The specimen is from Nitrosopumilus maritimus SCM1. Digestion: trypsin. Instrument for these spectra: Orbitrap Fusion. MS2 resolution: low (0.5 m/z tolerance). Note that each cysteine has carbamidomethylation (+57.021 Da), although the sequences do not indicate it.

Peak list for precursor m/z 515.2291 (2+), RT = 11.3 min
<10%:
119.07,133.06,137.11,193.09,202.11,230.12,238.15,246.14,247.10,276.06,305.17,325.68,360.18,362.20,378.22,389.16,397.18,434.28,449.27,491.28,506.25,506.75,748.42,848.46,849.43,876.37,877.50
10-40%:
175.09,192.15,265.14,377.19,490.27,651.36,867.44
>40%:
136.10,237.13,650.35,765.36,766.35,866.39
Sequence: YTDCIMAR
Posterior probability: 0.99
Formula: C42H68N12O14S2
Calculated mass: 1028.4419 Da
Error: +1.7 ppm
Intensity explained: 67%
Backbone bonds with an ion: 7 of 7
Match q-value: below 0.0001
Protein: Ornithine carbamoyltransferase (Nmar_0397, A9A594)
Observed mass: 1028.444 Da
Order not shown by the fragments: none
Fragment annotation: y6 (765.36), y7 (866.39), y5 (650.35), a2 (237.13), y6 iso1 (766.35), y7 iso1 (867.44), y3 (377.19), y4 (490.27), y5 iso1 (651.36), b2 (265.14), y1 (175.09), y2 (246.14), y7-H2O (848.46), b3-H2O (362.20), y4 iso1 (491.28), parent-H2O++ (506.25), y5++ (325.68), y3-NH3 (360.18), y3 iso1 (378.22)